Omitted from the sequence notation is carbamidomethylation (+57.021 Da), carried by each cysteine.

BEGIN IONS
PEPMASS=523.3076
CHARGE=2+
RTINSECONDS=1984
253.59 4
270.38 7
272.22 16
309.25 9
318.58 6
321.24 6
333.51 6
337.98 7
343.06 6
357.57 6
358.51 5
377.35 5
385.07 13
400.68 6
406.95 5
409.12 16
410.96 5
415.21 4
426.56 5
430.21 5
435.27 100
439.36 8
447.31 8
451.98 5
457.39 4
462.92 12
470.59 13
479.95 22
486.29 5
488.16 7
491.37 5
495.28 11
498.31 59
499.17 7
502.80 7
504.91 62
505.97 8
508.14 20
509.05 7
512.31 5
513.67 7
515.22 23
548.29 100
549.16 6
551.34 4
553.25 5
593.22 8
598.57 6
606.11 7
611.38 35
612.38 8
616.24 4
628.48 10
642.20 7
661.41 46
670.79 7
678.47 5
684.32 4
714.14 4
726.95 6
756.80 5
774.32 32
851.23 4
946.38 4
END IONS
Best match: VGDLLIYPR
Confidence: 99%
Also possible: none
Modifications: none; Precursor error: +3.7 ppm; Backbone bonds with an ion: 3 of 8; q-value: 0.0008; Precursor neutral mass: 1044.601 Da; Residues the ladder does not order: V1-L4, Y7-R9
Ions assigned:
y2+ or b3+: 272.22
b4+: 385.07
y3+: 435.27
b5+: 498.31
b5+ iso1: 499.17
y4+: 548.29
y4+ iso1: 549.16
b6+: 611.38
b6+ iso1: 612.38
y5+: 661.41
y6+ or b7+: 774.32

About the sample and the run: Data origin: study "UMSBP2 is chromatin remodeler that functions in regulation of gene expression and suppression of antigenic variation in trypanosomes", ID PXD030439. The origin of the sample is Trypanosoma brucei. Digest: trypsin. Data were collected with CID fragmentation on LTQ Orbitrap. Expect fragment mass errors of up to 0.5 m/z.